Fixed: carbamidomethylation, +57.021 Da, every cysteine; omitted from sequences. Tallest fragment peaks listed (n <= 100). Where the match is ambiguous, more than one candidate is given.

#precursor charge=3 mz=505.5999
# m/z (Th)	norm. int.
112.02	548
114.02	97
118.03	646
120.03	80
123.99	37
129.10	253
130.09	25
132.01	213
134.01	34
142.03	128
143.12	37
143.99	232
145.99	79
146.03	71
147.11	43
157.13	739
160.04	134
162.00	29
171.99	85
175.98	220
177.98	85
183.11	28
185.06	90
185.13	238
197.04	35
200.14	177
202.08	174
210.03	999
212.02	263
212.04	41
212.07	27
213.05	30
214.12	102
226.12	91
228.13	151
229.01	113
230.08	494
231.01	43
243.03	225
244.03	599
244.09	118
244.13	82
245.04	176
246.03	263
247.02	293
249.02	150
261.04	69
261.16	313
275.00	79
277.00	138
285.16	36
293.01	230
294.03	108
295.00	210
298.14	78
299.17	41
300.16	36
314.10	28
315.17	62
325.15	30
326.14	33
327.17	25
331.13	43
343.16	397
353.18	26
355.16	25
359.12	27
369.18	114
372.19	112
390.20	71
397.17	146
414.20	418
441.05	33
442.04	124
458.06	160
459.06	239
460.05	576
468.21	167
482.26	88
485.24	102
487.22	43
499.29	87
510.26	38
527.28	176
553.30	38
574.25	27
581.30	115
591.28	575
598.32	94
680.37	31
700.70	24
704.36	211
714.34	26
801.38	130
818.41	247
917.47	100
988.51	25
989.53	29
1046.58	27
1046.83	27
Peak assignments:
* 129.10 = y(1)-H2O+
* 130.09 = y(1)-NH3+
* 147.11 = y(1)+
* 157.13 = a(2)+
* 185.13 = b(2)+
* 244.13 = y(2)-NH3+
* 261.16 = y(2)+
* 285.16 = internal-AVN
* 299.17 = internal-NLA
* 300.16 = b(3)+
* 315.17 = internal-NLS
* 331.13 = internal-SNE
* 343.16 = internal-IDN
* 372.19 = y(3)-H2O+
* 390.20 = y(3)+
* 397.17 = b(4)-NH3+
* 414.20 = b(4)+
* 487.22 = y(4)-NH3+
* 499.29 = a(5)+
* 510.26 = b(5)-NH3+
* 527.28 = b(5)+
* 574.25 = y(5)-NH3+
* 581.30 = b(6)-NH3+
* 591.28 = y(5)+
* 598.32 = b(6)+
* 680.37 = b(7)-NH3+
* 704.36 = y(6)+
* 801.38 = y(7)-NH3+
* 818.41 = y(7)+
* 917.47 = y(8)+
* 988.51 = y(9)+
Proposed peptide: AIDNLAVNLSNENK
Probability: 99%
Also possible: none
Formula: C63H107N19O24 | Precursor mass error: +2.8 ppm | Share of listed intensity explained: 32% | Bond coverage: 11 of 13

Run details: Protein digestion was performed with trypsin. Acquisition details: instrument Q Exactive HF, fragmentation HCD.